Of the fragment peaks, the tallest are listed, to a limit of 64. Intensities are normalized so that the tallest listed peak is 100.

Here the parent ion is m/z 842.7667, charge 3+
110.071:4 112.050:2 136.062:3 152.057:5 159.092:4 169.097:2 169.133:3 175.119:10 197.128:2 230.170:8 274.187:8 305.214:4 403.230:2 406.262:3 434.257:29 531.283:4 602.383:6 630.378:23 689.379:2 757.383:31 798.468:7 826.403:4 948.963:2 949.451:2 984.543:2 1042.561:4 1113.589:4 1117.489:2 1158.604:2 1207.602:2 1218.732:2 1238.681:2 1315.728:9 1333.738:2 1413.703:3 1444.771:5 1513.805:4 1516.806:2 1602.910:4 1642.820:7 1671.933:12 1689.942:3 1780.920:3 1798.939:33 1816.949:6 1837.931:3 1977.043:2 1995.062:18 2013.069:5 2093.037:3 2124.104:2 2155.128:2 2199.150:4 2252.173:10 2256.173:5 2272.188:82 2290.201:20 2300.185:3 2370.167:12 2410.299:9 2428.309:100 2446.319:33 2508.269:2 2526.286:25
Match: (+304.21)-EPVPAWEGK(+304.21)S(+79.97)PEQEVR
Posterior probability: 0.99
Molecular formula: C97[13C]14H175N24[15N]4O36P
Monoisotopic mass: 2525.2812 Da
Precursor mass error: -1.2 ppm
Intensity explained: 41%
Backbone bonds with an ion: 11 of 15
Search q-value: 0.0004
Precursor neutral mass: 2525.278 Da
Residues the ladder does not order: P2-V3, P4-A5, G8-K9, P11-E12
Matched peaks:
159.09 imm W
175.12 y1
274.19 y2
305.21 whole tag
403.23 y3
406.26 a1
434.26 b1
531.28 y4
602.38 a3
630.38 b3
757.38 y6
798.47 b5
826.40 y7-H3PO4
948.96 y13++
984.54 b6
1113.59 b7
1315.73 y9-H3PO4
1413.70 y9
1444.77 y10-H3PO4
1602.91 b9
1671.93 b10-H3PO4
1798.94 y13-H3PO4
1995.06 y15-H3PO4
2093.04 y15
2155.13 b14-H3PO4
2526.29 p

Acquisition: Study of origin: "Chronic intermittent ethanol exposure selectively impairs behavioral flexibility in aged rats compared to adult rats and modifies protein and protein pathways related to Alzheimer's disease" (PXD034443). Origin (species): Rattus norvegicus. The sample: material: hippocampus; time: young adult (8 weeks old at start); extract: phosphopeptide enrichment; tmt mix: ethanol gavage and water gavage rats; fraction: 10. The proteins had been digested by trypsin. These spectra were measured on Q Exactive HF.